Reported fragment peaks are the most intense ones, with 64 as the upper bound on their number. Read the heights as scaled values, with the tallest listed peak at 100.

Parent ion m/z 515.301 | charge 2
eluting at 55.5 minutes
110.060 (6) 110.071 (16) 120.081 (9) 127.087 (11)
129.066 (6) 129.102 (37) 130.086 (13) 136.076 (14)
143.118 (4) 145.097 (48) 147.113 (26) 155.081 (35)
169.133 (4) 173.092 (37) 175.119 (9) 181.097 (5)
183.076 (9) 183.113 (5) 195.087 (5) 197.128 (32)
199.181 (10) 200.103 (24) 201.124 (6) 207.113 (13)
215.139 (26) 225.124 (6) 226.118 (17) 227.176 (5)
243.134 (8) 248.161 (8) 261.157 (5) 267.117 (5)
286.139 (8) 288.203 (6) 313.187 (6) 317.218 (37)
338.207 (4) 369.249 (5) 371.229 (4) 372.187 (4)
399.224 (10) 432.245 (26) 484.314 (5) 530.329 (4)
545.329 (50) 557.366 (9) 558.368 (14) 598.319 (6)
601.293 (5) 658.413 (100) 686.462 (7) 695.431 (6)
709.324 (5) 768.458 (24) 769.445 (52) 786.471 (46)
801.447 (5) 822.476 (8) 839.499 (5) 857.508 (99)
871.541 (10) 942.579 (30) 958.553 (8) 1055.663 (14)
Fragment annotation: 147.113 is y1 | 317.218 is y3 | 432.245 is y4 | 545.329 is y5 | 658.413 is y6 | 786.471 is y7 | 857.508 is y8 | 958.553 is y9 | 173.092 is b2 | 372.187 is b4 | 129.102 is y1-H2O | 130.086 is y1-NH3 | 768.458 is y7-H2O | 769.445 is y7-NH3 | 839.499 is y8-H2O | 155.081 is b2-H2O | 226.118 is b3-H2O | 145.097 is a2 | 199.181 is internal LL-CO | 200.103 is internal AQ | 227.176 is internal LL | 286.139 is internal LDG | 313.187 is internal AQL | 399.224 is internal LLDG
Proposed peptide: ATAQLLDGIK
Assignment confidence: secure, 99%
Chemical formula: C45H80N12O15; Monoisotopic mass: 1028.5866 Da; Explained intensity: 67%; Backbone bonds with an ion: 8 of 9; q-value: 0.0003

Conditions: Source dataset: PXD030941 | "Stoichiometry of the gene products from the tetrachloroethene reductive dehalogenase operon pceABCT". Protease used: trypsin. Acquisition was done on Orbitrap Exploris 480.